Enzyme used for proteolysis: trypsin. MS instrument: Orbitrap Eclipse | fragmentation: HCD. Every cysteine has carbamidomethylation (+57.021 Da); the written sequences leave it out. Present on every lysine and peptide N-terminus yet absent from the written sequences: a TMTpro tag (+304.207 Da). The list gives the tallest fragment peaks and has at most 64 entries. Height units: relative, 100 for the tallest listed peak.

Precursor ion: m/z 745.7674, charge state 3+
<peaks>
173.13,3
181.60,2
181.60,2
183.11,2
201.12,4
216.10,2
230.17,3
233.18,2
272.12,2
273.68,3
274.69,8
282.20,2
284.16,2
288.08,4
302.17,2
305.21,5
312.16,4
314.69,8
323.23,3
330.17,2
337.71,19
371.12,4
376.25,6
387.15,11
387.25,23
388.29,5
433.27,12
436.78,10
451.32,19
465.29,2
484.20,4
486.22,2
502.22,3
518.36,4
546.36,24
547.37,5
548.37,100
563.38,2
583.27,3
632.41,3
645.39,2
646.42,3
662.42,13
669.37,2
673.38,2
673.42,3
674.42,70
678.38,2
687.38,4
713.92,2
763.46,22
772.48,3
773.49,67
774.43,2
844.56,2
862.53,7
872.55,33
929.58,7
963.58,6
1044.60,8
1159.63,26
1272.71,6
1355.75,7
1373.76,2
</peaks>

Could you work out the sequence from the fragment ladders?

The 3+ precursor ion, m/z 745.7674, has neutral mass 2234.280 Da.

From the C-terminus, the y series, with water plus one proton (19.018) as its origin:
y1 451.32: +432.30 = K(+304.21)
y2 548.37: +97.05 = P
y3 662.42: +114.05 = N
y4 763.46: +101.04 = T
y5 862.53: +99.07 = V
y6 963.58: +101.05 = T
From the final y ion to the whole peptide (MH+): 1271.71 = an unread stretch

Stepping through the b ions from the N-terminus, beginning from a proton (1.007):
b1 376.25: +375.24 = A with the terminal +304.21
b2 433.27: +57.02 = G
b3 546.36: +113.09 = L/I
b4 674.42: +128.06 = Q
b5 773.49: +99.07 = V
b6 872.55: +99.06 = V
b7 929.58: +57.03 = G
b8 1044.60: +115.02 = D
b9 1159.63: +115.03 = D
b10 1272.71: +113.08 = L/I
b11 1373.76: +101.05 = T

Result: AGIQVVGDDLTVTNPK, 2234.277 Da (calculated). These steps cannot tell L from I.

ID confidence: 0.99
Labelled peaks:
y2	548.37
b4	674.42
b5	773.49
b6	872.55
b9	1159.63
b3	546.36
y4	763.46
y1	451.32
y3	662.42
b2	433.27
int(VGDD)	387.15
y2²⁺	274.69
b8	1044.60
b11-H2O	1355.75
y5	862.53
b7	929.58
b10	1272.71
b1	376.25
y6	963.58
intact tag	305.21
int(TV)	201.12
int(GDD)	288.08
a3	518.36
int(DLT-H2O)	312.16
int(TV-CO)	173.13
a4	646.42
int(VGD)	272.12
b11	1373.76
y3-NH3	645.39
int(TN)	216.10
int(TV-H2O)	183.11
int(TVT-H2O)	284.16
int(DLT)	330.17
int(TVT)	302.17
a6	844.56